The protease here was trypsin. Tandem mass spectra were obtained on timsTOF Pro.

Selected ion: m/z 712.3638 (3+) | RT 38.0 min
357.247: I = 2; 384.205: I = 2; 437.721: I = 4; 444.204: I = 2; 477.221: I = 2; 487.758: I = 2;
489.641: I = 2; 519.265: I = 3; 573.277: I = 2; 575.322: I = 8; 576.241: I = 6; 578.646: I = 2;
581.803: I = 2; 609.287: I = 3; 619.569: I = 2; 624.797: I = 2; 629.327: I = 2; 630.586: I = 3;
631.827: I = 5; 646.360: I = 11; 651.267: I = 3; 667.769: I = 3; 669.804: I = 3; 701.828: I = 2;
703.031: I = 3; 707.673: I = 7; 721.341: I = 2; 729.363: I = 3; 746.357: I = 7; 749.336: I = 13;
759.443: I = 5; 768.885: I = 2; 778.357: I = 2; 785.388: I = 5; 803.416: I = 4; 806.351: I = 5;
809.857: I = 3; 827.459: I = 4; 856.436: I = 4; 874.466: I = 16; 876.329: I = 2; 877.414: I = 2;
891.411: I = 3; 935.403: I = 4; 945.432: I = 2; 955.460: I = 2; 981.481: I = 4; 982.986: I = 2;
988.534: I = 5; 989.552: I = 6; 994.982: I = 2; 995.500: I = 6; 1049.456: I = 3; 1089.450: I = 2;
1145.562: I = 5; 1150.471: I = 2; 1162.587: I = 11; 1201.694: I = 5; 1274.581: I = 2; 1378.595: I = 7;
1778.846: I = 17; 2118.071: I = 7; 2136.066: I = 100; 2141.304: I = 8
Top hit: ARSSQVSSAVGDYARENPLK
Assignment confidence: high, 90%
Not ruled out: none in contention
PTMs: none
Formula: C89H147N29O32
Monoisotopic mass: 2134.0767 Da
Mass error: -3.3 ppm
Explained intensity: 18%
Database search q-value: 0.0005
Precursor neutral mass: 2134.070 Da
Order taken from the database: A1-V6, G11-D12, A14-N17, P18-L19
Interpreted peaks:
m/z 357.247: y3
m/z 384.205: b4-H2O
m/z 437.721: b9 2+
m/z 573.277: b12 2+
m/z 581.803: y10 2+
m/z 629.327: b6
m/z 785.388: b8-H2O
m/z 803.416: b8
m/z 827.459: y7
m/z 856.436: b9-H2O
m/z 994.982: b19 2+
m/z 1145.562: b12
m/z 1162.587: y10
m/z 1778.846: b17